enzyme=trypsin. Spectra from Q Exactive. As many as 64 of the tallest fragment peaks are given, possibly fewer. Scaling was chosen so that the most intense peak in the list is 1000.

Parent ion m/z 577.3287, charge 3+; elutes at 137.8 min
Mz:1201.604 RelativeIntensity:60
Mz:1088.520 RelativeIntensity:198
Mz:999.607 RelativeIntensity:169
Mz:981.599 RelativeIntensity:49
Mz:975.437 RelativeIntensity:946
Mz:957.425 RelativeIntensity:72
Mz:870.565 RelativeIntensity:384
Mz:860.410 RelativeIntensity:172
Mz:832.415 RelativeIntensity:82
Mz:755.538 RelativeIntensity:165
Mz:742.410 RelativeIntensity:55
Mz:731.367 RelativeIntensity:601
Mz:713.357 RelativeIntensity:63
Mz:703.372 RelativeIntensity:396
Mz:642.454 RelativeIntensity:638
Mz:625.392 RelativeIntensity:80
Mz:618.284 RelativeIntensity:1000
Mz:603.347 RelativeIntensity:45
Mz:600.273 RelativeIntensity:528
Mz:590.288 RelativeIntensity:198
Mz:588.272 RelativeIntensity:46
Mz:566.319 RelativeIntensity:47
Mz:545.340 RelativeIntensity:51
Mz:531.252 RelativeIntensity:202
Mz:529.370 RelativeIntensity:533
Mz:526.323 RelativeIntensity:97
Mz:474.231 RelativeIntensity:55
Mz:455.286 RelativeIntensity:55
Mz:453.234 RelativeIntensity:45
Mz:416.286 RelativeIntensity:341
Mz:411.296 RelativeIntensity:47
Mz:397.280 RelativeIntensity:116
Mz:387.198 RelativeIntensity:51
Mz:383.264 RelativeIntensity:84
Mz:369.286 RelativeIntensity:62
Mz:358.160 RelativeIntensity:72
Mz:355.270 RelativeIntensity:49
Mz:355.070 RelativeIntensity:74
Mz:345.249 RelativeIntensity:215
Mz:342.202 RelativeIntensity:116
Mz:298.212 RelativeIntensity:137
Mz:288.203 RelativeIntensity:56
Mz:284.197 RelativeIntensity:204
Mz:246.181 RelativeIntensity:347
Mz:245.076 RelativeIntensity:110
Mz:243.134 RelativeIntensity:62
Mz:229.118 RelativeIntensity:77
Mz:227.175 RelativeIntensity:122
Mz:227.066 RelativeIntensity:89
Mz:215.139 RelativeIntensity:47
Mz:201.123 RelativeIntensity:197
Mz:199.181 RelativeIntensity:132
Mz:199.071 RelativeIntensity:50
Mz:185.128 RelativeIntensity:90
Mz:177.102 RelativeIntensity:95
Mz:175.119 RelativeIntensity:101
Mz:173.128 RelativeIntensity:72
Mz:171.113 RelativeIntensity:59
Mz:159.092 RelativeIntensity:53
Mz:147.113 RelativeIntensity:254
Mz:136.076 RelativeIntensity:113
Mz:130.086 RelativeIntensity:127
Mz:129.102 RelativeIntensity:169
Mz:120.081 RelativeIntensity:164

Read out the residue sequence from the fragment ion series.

With m/z 577.3287 and charge 3+, the precursor has a neutral mass of 1728.964 Da.

y series, read from the C-terminus, beginning at water plus a proton (19.018):
y1 147.113: +128.095 = K
y2 246.181: +99.068 = V
y3 345.249: +99.068 = V
y4 416.286: +71.037 = A
y5 529.370: +113.084 = L/I
y6 642.454: +113.084 = L/I
y7 755.538: +113.084 = L/I
y8 870.565: +115.027 = D
y9 999.607: +129.042 = E
The whole peptide (MH+) lies 730.36 above the last y ion, matching an unread stretch

b ions, from the N-terminus, starting at a proton (1.007):
b? 387.198: +386.191 = an unread stretch
b? 474.231: +87.033 = S
b? 531.252: +57.021 = G
b? 618.284: +87.032 = S
b? 731.367: +113.083 = L/I
b? 860.410: +129.043 = E
b? 975.437: +115.027 = D
b? 1088.520: +113.083 = L/I
b? 1201.604: +113.084 = L/I

Together the steps give [gap 386.191]SGSLEDLLLAVVK, with each open stretch written as its mass. I and L are not distinguished.

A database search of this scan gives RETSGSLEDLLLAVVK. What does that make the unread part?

386.191 Da is RET, whose residues add up to 386.191.
Peptide mass: 1728.962 Da (calculated).

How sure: almost certain
Peaks accounted for: {"y1-H2O": 129.10, "y1-NH3": 130.09, "y1": 147.11, "AV internal": 171.11, "y3 2+": 173.13, "LA internal": 185.13, "LL-CO internal": 199.18, "SL internal": 201.12, "LE-CO internal": 215.14, "ED-H2O internal": 227.07, "LL internal": 227.18, "DL internal": 229.12, "LE internal": 243.13, "ED internal": 245.08, "y2": 246.18, "LAV internal": 284.20, "LLA internal": 298.21, "DLL internal": 342.20, "y3": 345.25, "LED internal": 358.16, "LAVV internal": 383.26, "b3": 387.20, "LLAV internal": 397.28, "LLLA internal": 411.30, "y4": 416.29, "DLLL internal": 455.29, "b4": 474.23, "y5": 529.37, "b5": 531.25, "a6": 590.29, "b6-H2O": 600.27, "b6": 618.28, "y6": 642.45, "a7": 703.37, "b7-H2O": 713.36, "b7": 731.37, "y7": 755.54, "a8": 832.42, "b8": 860.41, "y8": 870.57, "b9-H2O": 957.43, "b9": 975.44, "y9-H2O": 981.60, "y9": 999.61, "b10": 1088.52, "b11": 1201.60}